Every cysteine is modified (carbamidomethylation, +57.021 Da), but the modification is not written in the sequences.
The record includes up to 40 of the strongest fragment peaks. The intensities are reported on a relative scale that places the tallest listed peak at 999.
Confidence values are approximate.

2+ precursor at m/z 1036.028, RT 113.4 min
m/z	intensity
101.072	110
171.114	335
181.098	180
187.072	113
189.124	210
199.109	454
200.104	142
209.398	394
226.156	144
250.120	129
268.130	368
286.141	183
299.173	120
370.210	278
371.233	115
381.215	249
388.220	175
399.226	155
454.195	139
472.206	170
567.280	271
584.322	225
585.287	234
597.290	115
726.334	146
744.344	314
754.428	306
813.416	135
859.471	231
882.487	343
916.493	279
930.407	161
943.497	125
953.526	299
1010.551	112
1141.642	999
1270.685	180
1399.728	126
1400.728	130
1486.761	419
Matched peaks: 189.12 = y_2 +GL; 388.22 = y_4 +QA; 859.47 = y_9; 916.49 = y_10 +G; 1141.64 = y_12 +PK; 1270.69 = y_13 +E; 1399.73 = y_14 +E; 1486.76 = y_15 +S; 187.07 = b_2 +GE; 472.21 = b_5 +PTS; 585.29 = b_6 +L; 930.41 = b_9 +SEE; 171.11 = y_2-H2O; 370.21 = y_4-H2O; 454.20 = b_5-H2O; 567.28 = b_6-H2O; 268.13 = PTS-H2O internal; 286.14 = PTS internal; 299.17 = GLQ internal; 399.23 = PTSL internal; 584.32 = PKGPGF internal; 101.07 = imm(Q); 1400.73 = y_14 13C
Leading candidate: GEPTSLSEEPKGPGFGLQAGL
Assignment confidence: 99%
Close rivals: none
Modifications: none
Chemical formula: C91H143N23O32
Monoisotopic mass: 2070.0269 Da
Explained intensity: 60%
Bond coverage: 10 of 20
Protein: GH08937p (ND-24, Q7JYN2)
Position in protein: 249-269
Precursor neutral mass: 2070.041 Da
Residues the ladder does not order: G1-E2, P3-S5, P10-K11, P13-L17, Q18-A19, G20-L21

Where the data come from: Organism of origin: Drosophila melanogaster. The digesting enzyme was trypsin. Note that fragmentation was by HCD.